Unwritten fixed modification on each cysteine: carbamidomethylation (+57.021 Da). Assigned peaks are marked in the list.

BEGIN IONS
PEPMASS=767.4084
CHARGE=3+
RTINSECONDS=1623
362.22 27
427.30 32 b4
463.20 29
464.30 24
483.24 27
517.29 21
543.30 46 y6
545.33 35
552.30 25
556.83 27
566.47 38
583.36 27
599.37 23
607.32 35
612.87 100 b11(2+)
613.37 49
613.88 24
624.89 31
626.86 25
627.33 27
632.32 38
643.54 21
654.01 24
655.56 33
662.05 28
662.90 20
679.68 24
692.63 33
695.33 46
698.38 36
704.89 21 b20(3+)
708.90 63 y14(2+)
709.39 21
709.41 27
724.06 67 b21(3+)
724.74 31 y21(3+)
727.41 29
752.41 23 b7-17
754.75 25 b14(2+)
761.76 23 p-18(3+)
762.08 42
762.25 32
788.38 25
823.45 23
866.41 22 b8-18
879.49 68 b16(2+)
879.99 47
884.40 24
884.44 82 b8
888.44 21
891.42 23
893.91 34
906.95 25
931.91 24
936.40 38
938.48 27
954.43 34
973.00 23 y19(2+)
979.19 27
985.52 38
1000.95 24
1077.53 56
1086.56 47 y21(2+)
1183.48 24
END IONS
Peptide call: KVQADQVDVKLPEGHLPEGAGL - strong
Mods: none | Calculated monoisotopic mass: 2299.2172 Da | Precursor mass error: -6.0 ppm | Bond coverage: 9 of 21 | From protein: Protein AHNAK2 (AHNAK2, Q8IVF2) | Residues whose order the peaks leave open: V2-Q3, D5-D8, V9-L11, P12-G14, H15-L16, P17-A20

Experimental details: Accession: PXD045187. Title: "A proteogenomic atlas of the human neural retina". Species: Homo sapiens. Cleavage enzyme: chymotrypsin. Recorded on timsTOF Pro 2. MS2 resolution: low (0.5 m/z tolerance).